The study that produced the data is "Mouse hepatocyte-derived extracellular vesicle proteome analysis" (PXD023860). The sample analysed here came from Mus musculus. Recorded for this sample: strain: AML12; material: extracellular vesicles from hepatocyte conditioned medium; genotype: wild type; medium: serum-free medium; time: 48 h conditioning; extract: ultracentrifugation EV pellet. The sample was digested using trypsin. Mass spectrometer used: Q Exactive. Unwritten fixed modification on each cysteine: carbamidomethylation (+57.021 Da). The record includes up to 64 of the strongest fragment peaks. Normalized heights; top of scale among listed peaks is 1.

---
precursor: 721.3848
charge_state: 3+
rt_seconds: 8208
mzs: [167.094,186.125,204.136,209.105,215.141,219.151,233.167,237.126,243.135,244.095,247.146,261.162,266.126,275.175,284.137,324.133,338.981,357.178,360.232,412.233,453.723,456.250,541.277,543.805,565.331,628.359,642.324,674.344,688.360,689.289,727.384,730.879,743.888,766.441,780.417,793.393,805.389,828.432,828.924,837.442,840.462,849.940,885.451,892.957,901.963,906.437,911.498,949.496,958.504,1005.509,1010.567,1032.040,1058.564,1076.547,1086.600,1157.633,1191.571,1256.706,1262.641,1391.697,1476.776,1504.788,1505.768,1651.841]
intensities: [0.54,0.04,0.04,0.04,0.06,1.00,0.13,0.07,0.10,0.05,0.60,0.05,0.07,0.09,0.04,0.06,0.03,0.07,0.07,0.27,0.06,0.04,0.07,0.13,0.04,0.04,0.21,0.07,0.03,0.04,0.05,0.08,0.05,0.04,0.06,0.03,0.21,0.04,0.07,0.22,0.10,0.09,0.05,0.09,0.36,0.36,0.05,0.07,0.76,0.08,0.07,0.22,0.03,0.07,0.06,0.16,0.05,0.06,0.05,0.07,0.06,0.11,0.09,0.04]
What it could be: no peptide assigned
Neutral mass: 2161.133 Da